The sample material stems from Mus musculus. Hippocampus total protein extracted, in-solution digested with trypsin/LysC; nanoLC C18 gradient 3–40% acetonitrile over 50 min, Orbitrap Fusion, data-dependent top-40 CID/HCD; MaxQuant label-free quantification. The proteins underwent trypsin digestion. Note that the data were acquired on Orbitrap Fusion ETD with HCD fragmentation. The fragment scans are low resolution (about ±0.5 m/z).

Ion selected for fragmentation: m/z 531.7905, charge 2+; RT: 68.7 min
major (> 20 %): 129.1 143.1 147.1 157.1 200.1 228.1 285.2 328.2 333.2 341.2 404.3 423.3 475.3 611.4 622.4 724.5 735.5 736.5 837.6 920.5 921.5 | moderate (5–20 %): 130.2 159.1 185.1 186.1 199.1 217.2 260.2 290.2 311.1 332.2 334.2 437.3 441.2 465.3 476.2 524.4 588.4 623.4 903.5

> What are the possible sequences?
[Carbamyl]-VGQIFAAWK, strong, 85%; alternatively none of these, very weak, 15%

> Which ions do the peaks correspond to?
[(129.1, "y1-H2O"), (143.1, "b1"), (147.1, "y1"), (159.1, "Imm-W"), (200.1, "b2"), (311.1, "b3-NH3"), (328.2, "b3"), (333.2, "y2"), (404.3, "y3"), (441.2, "b4"), (475.3, "y4"), (476.2, "y4 iso1"), (588.4, "b5"), (622.4, "y5"), (623.4, "y5 iso1"), (735.5, "y6"), (736.5, "y6 iso1"), (903.5, "y8-NH3"), (920.5, "y8"), (921.5, "y8 iso1")]